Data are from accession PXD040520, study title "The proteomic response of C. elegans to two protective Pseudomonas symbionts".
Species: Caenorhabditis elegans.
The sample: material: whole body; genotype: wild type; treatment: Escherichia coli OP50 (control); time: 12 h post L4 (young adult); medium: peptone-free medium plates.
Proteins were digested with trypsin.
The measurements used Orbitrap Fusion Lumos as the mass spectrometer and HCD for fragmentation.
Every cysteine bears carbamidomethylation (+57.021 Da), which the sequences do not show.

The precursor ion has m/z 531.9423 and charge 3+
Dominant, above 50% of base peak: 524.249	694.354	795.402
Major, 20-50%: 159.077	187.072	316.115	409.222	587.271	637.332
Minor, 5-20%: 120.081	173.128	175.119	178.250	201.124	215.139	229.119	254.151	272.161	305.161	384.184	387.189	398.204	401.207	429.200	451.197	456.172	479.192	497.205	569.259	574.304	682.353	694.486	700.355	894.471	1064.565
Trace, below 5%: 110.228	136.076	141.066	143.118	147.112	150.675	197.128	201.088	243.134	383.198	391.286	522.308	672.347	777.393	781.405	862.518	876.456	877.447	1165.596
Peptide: DAEITGLVTGLDSFR (99%)
Mods: none
Mass error: +0.3 ppm
Cleavages seen: 11 of 14
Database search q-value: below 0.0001
Source protein: Nucleolin homolog 1 (nucl-1, O45181)
Location: 566-580
Protein's organism: Caenorhabditis elegans
Measured neutral mass: 1592.805 Da
Fragment annotation:
mz,ion
120.081,imm. F
159.077,a2
173.128,VT-CO internal
175.119,y1
187.072,b2
197.128,IT-H2O internal
201.088,AE internal
201.124,VT internal
215.139,IT internal
229.119,LD internal
243.134,EI internal
254.151,ITG-H2O internal
272.161,ITG internal
305.161,y2-NH3
316.115,b3
387.189,TGLD internal
398.204,y7²⁺
401.207,a4
409.222,y3
429.200,b4
524.249,y4
569.259,b6-H2O
587.271,b6
637.332,y5
694.354,y6
700.355,b7
777.393,y7-H2O
781.405,b8-H2O
795.402,y7
876.456,y8-H2O
877.447,y8-NH3
894.471,y8